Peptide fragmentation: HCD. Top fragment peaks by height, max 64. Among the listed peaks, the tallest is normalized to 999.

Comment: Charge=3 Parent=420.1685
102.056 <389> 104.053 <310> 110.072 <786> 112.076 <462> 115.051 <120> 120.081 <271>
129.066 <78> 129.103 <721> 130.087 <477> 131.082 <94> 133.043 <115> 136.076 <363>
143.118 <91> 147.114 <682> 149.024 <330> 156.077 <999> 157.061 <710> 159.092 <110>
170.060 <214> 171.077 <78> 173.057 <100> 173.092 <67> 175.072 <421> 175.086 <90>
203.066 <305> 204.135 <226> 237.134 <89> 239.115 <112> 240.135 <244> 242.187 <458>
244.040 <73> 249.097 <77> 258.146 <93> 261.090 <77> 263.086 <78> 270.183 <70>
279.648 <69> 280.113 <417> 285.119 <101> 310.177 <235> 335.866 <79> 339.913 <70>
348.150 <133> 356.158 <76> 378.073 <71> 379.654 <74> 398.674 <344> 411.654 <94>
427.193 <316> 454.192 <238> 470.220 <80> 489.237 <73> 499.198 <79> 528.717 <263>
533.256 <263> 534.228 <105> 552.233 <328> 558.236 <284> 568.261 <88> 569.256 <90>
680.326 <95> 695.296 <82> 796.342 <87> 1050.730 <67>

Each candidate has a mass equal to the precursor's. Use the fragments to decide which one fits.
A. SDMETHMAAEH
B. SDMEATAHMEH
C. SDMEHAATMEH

Answer: A

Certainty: 99%
Peak assignments:
102.056	immonium E
104.053	immonium M
110.072	immonium H
156.077	y1
175.072	a2
203.066	b2
285.119	y2
348.150	y6++
356.158	y3
398.674	y7++
427.193	y4
454.192	y8-H2O++
499.198	int(METH)
528.717	y9++
558.236	y5
695.296	y6
796.342	y7